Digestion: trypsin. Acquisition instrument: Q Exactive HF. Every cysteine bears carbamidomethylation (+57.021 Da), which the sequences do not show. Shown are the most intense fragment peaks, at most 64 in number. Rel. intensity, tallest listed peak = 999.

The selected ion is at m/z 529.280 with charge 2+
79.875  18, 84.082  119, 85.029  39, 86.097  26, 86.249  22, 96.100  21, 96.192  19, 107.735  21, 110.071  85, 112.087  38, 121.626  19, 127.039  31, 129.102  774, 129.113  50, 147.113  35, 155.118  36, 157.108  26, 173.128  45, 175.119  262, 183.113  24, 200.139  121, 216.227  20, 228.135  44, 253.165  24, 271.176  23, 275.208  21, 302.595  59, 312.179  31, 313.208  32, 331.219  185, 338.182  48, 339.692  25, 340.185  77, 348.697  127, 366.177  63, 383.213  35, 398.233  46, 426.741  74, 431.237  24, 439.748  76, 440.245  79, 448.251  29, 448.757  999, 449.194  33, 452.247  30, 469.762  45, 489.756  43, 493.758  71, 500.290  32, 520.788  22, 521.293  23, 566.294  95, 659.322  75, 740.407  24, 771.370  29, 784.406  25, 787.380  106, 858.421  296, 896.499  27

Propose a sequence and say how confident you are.
AKAQEFAHR
Certainty: 0.99
Also possible: none

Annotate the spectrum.
y7 = 858.421, y1 = 175.119, b2 = 200.139, imm(K-NH3) = 84.082, y6 = 787.380, imm(H) = 110.071, y5 = 659.322, y8++ = 493.758, imm(R) = 129.113, b6++ = 338.182, imm(R-NH3) = 112.087, y3 = 383.213, y2 = 312.179, y1-H2O = 157.108, b3-H2O = 253.165, b2-NH3 = 183.113, b3 = 271.176

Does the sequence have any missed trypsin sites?
1, located after K2.

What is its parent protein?
Plasma membrane ATPase (ASPBRDRAFT_131155, A0A1L9UCL1), residues 574 to 582.